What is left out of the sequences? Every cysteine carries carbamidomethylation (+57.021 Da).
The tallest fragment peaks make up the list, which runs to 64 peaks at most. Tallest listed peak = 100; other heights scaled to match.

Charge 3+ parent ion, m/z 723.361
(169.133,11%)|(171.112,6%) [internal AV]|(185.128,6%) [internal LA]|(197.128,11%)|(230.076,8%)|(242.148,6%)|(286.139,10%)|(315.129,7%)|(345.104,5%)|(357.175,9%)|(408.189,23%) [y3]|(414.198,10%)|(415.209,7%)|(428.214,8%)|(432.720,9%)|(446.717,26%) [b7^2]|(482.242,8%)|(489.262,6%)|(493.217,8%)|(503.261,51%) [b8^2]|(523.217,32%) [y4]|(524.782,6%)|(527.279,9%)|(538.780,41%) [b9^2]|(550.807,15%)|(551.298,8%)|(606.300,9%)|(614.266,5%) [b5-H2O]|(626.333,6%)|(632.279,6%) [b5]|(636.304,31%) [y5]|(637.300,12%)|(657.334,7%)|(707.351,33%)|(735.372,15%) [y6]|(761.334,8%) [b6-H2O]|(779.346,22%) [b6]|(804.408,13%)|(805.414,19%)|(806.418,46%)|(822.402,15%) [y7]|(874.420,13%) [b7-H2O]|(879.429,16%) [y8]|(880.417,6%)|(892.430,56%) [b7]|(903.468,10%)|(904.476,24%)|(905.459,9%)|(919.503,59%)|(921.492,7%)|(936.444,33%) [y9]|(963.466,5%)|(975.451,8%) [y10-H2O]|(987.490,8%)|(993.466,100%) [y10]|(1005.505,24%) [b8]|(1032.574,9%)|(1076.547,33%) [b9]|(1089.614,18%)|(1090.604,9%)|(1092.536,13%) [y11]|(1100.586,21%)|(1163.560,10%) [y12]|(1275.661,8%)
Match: EHHIDFLLAVGGGSVIDCTK
Confidence: fairly confident, 90%
Modifications: only the fixed ones | Theoretical neutral mass: 2167.0732 Da | Bonds covered: 13 of 19 | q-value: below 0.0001 | Protein match: YugJ (BATR1942_13530, A0ABN3ZCA4) | Position in protein: 86-105 | Taxon: Bacillus atrophaeus | Precursor neutral mass: 2167.061 Da | Order not shown by the fragments: E1-D5, C18-K20
Likely also present: DNDPVVFLEHMK, 2+, precursor 722.35. Ions: 230.076 (b2) | 345.104 (b3) | 415.209 (y3) | 657.334 (y5) | 804.408 (y6)

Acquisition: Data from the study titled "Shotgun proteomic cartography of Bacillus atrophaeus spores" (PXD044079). The analysed material came from Bacillus atrophaeus ATCC 9372. Recorded for this sample: strain: ATCC 9372; material: spores; extract: SDS-PAGE single band, trypsin digest. Digest: trypsin. The instrument in this experiment was Q Exactive HF.